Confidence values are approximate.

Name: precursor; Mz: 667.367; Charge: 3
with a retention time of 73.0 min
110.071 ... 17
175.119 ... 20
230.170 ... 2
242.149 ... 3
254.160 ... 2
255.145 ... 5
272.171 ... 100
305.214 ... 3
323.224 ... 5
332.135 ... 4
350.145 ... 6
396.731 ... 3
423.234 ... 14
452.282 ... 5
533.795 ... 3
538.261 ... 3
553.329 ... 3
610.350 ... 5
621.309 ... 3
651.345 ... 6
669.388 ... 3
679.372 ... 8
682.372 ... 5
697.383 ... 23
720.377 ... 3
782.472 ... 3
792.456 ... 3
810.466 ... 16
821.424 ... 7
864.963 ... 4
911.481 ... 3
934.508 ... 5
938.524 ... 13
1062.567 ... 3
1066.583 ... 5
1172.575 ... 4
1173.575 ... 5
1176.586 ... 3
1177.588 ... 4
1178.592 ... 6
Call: [+304.2071]-FTGSLQQLTVHPDPR, 99%
Modified residues: a TMTpro tag on the N-terminus; Molecular formula: C83[13C]7H143N23[15N]2O26; Monoisotopic mass: 1999.0812 Da; Explained intensity: 79%; Observed mass: 1999.079 Da
Fragment assignments:
110.07 imm(H)
175.12 y1
242.15 int LQ
254.16 y2-H2O
255.15 y2-NH3
272.17 y2
305.21 intact tag
350.15 int HPD
452.28 b1
553.33 b2
610.35 b3
621.31 y5
669.39 a4
679.37 b4-H2O
697.38 b4
720.38 y6
782.47 a5
792.46 b5-H2O
810.47 b5
821.42 y7
864.96 b13++
934.51 y8
938.52 b6
1062.57 y9
1066.58 b7

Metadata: The analysed material came from Homo sapiens. Protease for the digest: trypsin. The mass spectrometer used was Orbitrap Exploris 480, with HCD as the fragmentation method.